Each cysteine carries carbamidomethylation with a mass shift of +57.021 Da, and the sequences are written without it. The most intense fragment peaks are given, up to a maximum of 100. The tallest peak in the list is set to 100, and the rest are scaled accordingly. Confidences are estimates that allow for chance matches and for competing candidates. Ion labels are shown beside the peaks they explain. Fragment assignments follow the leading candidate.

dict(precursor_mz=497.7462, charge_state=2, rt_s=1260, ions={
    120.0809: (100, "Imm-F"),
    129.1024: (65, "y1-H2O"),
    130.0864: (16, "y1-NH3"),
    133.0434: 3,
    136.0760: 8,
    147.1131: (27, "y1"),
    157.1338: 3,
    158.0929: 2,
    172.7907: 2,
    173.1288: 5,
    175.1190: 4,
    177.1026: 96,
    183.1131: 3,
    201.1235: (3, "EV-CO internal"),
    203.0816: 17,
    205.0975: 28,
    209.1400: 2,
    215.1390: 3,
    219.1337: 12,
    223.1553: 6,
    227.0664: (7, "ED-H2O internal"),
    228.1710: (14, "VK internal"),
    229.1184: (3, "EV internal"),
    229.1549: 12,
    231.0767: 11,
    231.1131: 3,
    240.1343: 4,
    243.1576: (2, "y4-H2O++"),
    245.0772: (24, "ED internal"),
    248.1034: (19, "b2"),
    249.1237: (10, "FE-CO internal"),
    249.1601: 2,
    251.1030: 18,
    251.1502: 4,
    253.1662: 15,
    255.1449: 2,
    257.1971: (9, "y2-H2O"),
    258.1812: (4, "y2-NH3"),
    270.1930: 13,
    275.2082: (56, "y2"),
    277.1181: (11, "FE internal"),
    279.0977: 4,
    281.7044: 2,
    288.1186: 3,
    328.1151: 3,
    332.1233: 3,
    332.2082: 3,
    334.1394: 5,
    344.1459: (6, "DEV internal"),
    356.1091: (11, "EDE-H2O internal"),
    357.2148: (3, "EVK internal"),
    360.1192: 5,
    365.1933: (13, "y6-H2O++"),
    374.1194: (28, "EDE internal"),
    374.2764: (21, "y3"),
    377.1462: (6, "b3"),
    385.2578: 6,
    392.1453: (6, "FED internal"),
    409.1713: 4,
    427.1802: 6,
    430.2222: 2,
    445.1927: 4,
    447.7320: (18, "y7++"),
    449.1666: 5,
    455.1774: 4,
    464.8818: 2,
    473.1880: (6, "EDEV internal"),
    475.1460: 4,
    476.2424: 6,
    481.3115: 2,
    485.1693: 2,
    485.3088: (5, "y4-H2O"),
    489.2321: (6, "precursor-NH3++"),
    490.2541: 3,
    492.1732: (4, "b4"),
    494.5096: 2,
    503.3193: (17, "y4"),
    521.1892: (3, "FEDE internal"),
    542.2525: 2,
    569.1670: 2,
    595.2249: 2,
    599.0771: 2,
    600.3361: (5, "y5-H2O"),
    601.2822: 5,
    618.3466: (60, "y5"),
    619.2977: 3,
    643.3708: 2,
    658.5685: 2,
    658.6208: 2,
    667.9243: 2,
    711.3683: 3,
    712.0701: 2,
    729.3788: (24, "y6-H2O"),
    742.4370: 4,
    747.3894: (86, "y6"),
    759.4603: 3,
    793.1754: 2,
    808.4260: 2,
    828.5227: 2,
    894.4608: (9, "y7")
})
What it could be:
  (+43.01)-GFEDEVKK, probability 99%
Modified residues: carbamylation on the N-terminus
Calculated monoisotopic mass: 993.4767 Da
Precursor mass error: +1.1 ppm
Share of listed intensity explained: 64%
Backbone bonds with an ion: 7 of 7
Protein: eIF5-mimic protein 2 (BZW1, Q7L1Q6)
Measured neutral mass: 993.478 Da

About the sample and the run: The sample analysed here came from Homo sapiens. Digested with trypsin. Fragmented by HCD.